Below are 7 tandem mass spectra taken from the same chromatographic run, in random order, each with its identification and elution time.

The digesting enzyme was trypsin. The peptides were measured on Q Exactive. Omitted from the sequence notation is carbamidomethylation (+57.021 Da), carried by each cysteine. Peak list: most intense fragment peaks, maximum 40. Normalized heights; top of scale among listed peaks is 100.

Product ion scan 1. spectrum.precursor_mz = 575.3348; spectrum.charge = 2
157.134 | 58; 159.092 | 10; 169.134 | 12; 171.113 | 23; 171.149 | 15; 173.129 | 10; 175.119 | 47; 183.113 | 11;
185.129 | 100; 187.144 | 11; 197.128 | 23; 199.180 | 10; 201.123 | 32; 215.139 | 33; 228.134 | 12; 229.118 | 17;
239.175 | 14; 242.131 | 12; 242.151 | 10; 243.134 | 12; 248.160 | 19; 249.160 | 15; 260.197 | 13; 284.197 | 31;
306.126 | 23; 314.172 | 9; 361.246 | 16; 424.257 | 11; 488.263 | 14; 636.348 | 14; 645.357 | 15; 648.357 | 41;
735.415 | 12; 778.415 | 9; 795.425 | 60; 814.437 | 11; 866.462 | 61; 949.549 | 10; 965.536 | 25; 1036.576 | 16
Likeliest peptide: LAVAFGTEITK
ID confidence: 0.99
Peak annotations: a_2 (157.134); int(AV) (171.113); b_2 (185.129); int(IT-CO) (187.144); int(IT-H2O) (197.128); int(IT) (215.139); int(AVA) (242.151); int(EI) (243.134); y_2 (248.160); b_3 (284.197); y_3 (361.246); y_6 (648.357); y_7 (795.425); y_8 (866.462); y_9 (965.536); y_10 (1036.576)
Recorded at 83.6 min

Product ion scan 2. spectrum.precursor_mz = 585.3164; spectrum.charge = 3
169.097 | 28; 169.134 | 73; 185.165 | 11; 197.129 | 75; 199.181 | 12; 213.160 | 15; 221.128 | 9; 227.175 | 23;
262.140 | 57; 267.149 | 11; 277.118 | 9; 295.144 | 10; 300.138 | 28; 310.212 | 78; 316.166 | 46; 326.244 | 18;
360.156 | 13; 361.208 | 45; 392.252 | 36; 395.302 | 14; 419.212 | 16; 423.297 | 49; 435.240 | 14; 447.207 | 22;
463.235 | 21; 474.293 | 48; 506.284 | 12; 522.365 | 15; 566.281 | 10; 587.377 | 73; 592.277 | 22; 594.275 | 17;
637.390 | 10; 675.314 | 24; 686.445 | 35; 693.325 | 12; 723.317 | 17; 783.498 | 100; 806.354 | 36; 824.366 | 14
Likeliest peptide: MPAFFETFPVILVDK
ID confidence: 0.99
Peak annotations: int(PA) (169.097); int(PV-CO) (169.134); int(VI-CO) (185.165); int(PV) (197.129); int(IL-CO) (199.181); int(VI) (213.160); int(IL) (227.175); y_2 (262.140); int(FF-CO) (267.149); int(FE) (277.118); int(FF) (295.144); b_3 (300.138); int(PVI) (310.212); int(PAF) (316.166); int(VIL) (326.244); y_3 (361.208); y_7++ (392.252); a_4 (419.212); int(PVIL) (423.297); b_4 (447.207); int(PAFF) (463.235); y_4 (474.293); int(PVILV) (522.365); a_5 (566.281); y_5 (587.377); int(PAFFE) (592.277); b_5 (594.275); int(PVILVD) (637.390); y_6 (686.445); int(PAFFET) (693.325); b_6 (723.317); y_7 (783.498); b_7-H2O (806.354); b_7 (824.366)
Recorded at 145.6 min

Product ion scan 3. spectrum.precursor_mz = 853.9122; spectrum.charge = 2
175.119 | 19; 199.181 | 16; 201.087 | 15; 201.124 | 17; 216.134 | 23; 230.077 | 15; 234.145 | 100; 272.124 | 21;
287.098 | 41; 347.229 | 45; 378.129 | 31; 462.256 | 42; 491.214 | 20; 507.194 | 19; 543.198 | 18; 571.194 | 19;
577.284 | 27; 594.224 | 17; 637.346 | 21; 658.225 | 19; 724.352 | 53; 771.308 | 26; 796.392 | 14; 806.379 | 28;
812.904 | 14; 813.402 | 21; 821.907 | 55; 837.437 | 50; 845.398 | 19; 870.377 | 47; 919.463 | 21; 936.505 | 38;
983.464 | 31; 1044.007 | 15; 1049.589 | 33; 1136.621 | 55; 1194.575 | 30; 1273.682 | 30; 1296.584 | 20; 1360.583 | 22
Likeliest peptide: DNGM[+15.9949]HALVIYDDLSK
ID confidence: 0.99
Peak annotations: int(LS) (201.124); y_2-H2O (216.134); b_2 (230.077); y_2 (234.145); b_3 (287.098); y_3 (347.229); y_4 (462.256); b_5-CH4SO (507.194); a_5 (543.198); b_5 (571.194); y_5 (577.284); y_11++ (637.346); y_14++ (796.392); prec-CH4SO++ (821.907); prec-NH3++ (845.398); y_10 (1136.621); y_11 (1273.682); b_12-CH4SO (1296.584); b_12 (1360.583)
Recorded at 101.6 min

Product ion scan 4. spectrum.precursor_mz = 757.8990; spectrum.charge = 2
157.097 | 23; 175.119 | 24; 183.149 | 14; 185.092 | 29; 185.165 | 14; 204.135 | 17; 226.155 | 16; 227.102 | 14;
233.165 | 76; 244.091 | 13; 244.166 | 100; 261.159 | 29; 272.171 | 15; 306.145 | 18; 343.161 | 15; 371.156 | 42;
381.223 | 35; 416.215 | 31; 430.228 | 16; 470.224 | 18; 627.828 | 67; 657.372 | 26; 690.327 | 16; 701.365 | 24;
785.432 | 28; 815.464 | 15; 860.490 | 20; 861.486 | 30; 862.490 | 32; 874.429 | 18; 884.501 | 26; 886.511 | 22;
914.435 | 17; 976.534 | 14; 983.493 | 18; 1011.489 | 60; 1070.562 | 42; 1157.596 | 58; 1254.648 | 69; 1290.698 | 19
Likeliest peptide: IFPSGEVQYLHPK
ID confidence: 0.90
Peak annotations: int(PS-CO) (157.097); int(PS) (185.092); y_2-H2O (226.155); a_2 (233.165); y_2 (244.166); b_2 (261.159); int(PSGE) (371.156); y_3 (381.223); int(PSGEV) (470.224); y_11++ (627.828); y_5 (657.372); y_12++ (701.365); y_6 (785.432); y_7 (884.501); y_9 (1070.562); y_10 (1157.596); y_11 (1254.648)
Recorded at 74.3 min

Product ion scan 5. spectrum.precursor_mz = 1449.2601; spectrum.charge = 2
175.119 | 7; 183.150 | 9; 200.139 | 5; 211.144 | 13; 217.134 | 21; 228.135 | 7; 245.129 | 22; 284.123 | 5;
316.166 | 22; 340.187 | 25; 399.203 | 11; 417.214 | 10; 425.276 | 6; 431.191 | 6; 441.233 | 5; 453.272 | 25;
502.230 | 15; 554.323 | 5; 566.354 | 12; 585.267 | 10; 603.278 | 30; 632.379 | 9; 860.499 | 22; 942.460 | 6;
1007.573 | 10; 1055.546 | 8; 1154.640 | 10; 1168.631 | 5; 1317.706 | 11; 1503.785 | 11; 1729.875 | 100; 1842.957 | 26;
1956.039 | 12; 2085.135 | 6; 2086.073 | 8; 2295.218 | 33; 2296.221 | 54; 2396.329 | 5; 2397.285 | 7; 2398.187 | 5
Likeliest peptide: ADPFATPLEILPEWYFFPTFNLLR
ID confidence: 0.99
Peak annotations: y_1 (175.119); int(PL-CO) (183.150); int(NL-CO) (200.139); int(PL) (211.144); int(PF-CO) (217.134); int(NL) (228.135); int(PF) (245.129); b_3 (284.123); int(PFA) (316.166); int(PLE) (340.187); int(PFAT) (417.214); b_4 (431.191); int(TPLE) (441.233); int(PLEI) (453.272); b_5 (502.230); int(PLEIL) (566.354); b_6-H2O (585.267); b_6 (603.278); y_7 (860.499); b_9 (942.460); y_8 (1007.573); b_10 (1055.546); y_9 (1154.640); b_11 (1168.631); y_10 (1317.706); y_11 (1503.785); y_13 (1729.875); y_14 (1842.957); y_15 (1956.039); y_18 (2295.218); y_18 13C (2296.221)
Recorded at 152.5 min

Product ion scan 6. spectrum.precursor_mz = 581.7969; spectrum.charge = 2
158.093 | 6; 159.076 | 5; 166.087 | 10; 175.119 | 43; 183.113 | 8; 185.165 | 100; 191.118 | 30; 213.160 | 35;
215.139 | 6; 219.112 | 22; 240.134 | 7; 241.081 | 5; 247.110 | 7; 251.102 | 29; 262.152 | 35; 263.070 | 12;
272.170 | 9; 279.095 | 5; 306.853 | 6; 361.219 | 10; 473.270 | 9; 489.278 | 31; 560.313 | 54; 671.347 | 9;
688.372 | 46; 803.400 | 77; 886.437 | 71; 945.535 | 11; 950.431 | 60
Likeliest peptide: LVM[+15.9949]DQAQVSR
ID confidence: 0.99
Peak annotations: y_1-NH3 (158.093); y_1 (175.119); a_2 (185.165); b_2 (213.160); int(VM[+15.9949]) (247.110); y_2 (262.152); int(M[+15.9949]D) (263.070); y_3 (361.219); y_4 (489.278); y_5 (560.313); y_6-NH3 (671.347); y_6 (688.372); y_7 (803.400); y_8-CH4SO (886.437); y_8 (950.431)
Recorded at 28.4 min

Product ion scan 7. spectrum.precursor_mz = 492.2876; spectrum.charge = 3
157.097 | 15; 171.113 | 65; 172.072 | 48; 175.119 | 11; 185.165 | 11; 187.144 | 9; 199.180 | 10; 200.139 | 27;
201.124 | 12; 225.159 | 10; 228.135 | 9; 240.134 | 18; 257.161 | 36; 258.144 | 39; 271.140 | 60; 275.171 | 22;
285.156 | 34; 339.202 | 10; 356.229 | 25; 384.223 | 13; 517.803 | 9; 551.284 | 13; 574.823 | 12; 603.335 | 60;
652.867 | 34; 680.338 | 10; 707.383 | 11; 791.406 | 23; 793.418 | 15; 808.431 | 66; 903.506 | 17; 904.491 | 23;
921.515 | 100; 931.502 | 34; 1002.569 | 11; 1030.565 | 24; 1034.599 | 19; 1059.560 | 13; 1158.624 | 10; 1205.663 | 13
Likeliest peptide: GLVGNIITRFEQK
ID confidence: 0.99
Peak annotations: int(VG) (157.097); b_2 (171.113); int(GN) (172.072); int(NI-CO) (200.139); int(NI) (228.135); y_2-H2O (257.161); y_2-NH3 (258.144); int(VGN) (271.140); y_2 (275.171); int(GNI) (285.156); int(LVGN) (384.223); y_8++ (517.803); y_4 (551.284); y_9++ (574.823); y_10++ (603.335); y_11++ (652.867); y_5 (707.383); y_6-NH3 (791.406); y_6 (808.431); y_7-H2O (903.506); y_7-NH3 (904.491); y_7 (921.515); y_8 (1034.599); y_10 (1205.663)
Recorded at 111.2 min